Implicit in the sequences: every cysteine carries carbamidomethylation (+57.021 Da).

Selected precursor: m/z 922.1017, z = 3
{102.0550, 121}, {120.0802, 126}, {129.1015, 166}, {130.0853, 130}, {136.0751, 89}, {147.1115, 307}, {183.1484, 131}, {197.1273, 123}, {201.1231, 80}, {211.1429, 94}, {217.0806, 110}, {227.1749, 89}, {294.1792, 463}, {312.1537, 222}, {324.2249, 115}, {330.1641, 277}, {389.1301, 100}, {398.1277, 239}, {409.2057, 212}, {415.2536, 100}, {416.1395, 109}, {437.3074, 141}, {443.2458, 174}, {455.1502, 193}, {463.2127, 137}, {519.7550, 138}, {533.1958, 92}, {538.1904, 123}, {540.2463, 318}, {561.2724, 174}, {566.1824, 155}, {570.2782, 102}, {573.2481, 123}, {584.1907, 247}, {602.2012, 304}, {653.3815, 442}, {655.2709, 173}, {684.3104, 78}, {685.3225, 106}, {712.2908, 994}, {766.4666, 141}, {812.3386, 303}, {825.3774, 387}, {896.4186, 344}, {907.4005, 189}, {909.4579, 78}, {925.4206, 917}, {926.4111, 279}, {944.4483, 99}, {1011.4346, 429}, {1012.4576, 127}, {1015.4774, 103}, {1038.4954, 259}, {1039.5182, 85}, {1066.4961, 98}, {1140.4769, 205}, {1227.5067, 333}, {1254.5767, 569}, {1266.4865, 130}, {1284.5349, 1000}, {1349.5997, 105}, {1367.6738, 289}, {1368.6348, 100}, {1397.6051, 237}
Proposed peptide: EGGGDGEPLILTDILGSEDALGDMDFK 0.99
Modified residues: none
Mass error: +1.3 ppm
Explained intensity: 79%
Backbone bonds with an ion: 19 of 26
Observed mass: 2763.283 Da
Assignments:
{102.0550, 121} (a1), {120.0802, 126} (imm F), {129.1015, 166} (y1-H2O), {130.0853, 130} (y1-NH3), {136.0751, 89} (n/a), {147.1115, 307} (y1), {183.1484, 131} (internal PL-CO), {197.1273, 123} (n/a), {201.1231, 80} (n/a), {211.1429, 94} (internal PL), {217.0806, 110} (internal TD), {227.1749, 89} (internal LI), {294.1792, 463} (y2), {312.1537, 222} (internal LTD-H2O), {324.2249, 115} (internal PLI), {330.1641, 277} (internal LTD), {389.1301, 100} (internal GSED), {398.1277, 239} (b5-H2O), {409.2057, 212} (y3), {415.2536, 100} (n/a), {416.1395, 109} (b5), {437.3074, 141} (internal PLIL), {443.2458, 174} (internal ILTD), {455.1502, 193} (b6-H2O), {463.2127, 137} (n/a), {519.7550, 138} (n/a), {533.1958, 92} (n/a), {538.1904, 123} (n/a), {540.2463, 318} (y4), {561.2724, 174} (n/a), {566.1824, 155} (n/a), {570.2782, 102} (n/a), {573.2481, 123} (n/a), {584.1907, 247} (b7-H2O), {602.2012, 304} (b7), {653.3815, 442} (internal PLILTD), {655.2709, 173} (y5), {684.3104, 78} (n/a), {685.3225, 106} (n/a), {712.2908, 994} (y6), {766.4666, 141} (n/a), {812.3386, 303} (b9), {825.3774, 387} (y7), {896.4186, 344} (y8), {907.4005, 189} (b10-H2O), {909.4579, 78} (n/a), {925.4206, 917} (b10), {926.4111, 279} (n/a), {944.4483, 99} (n/a), {1011.4346, 429} (y9), {1012.4576, 127} (n/a), {1015.4774, 103} (n/a), {1038.4954, 259} (b11), {1039.5182, 85} (n/a), {1066.4961, 98} (n/a), {1140.4769, 205} (y10), {1227.5067, 333} (y11), {1254.5767, 569} (b13), {1266.4865, 130} (n/a), {1284.5349, 1000} (y12), {1349.5997, 105} (n/a), {1367.6738, 289} (b14), {1368.6348, 100} (n/a), {1397.6051, 237} (y13)

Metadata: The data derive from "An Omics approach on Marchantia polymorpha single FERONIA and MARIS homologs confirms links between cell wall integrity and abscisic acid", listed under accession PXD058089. The sample material stems from Marchantia polymorpha. Sample details: run type: fraction series; material: thallus with rhizoids; pooled conditions: Tak-1, Tak-2, Mpfer-1, Mpmri-1; extract: strong cation exchange fractionation; fraction: SCX fraction 6. Protease: trypsin. The measurements used Q Exactive Plus as the mass spectrometer and HCD for fragmentation.